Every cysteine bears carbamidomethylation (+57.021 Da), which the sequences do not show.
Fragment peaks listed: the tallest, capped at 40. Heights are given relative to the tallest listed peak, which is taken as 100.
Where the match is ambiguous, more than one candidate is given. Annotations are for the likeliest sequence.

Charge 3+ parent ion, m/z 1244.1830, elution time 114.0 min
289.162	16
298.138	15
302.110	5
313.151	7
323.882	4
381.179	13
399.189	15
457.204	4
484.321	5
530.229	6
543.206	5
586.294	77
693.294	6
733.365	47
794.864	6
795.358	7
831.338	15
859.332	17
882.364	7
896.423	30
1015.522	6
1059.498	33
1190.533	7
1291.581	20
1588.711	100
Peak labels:
y2 +NR 289.162
y5 +PAE 586.294
y6 +F 733.365
y7 +Y 896.423
y8 +Y 1059.498
y9 +M 1190.533
y10 +T 1291.581
y13 +PAE 1588.711
y13++ 794.864
b2 +DW 302.110
internal PAE 298.138
internal PNT 313.151
internal PAET 399.189
internal PNTGS 457.204
internal PAETM 530.229
internal PDSGGE 543.206
internal PAETMY 693.294
Best hit: DWPNTGSFYDTPDSGGECGVPAETMYYFPAENR
Certainty: 90%
PTMs: only the fixed ones | Elemental formula: C164H224N40O57S2 | Theoretical neutral mass: 3729.5300 Da | Precursor mass error: -0.8 ppm | Measured neutral mass: 3729.527 Da

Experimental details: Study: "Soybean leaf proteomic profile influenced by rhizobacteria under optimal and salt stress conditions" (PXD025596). The sample under study is from Glycine max. Conditions of this sample: material: leaf; setting: growth chamber, vermiculite; time: 28 days after planting. The sample was digested using trypsin. Acquisition instrument: Q Exactive HF.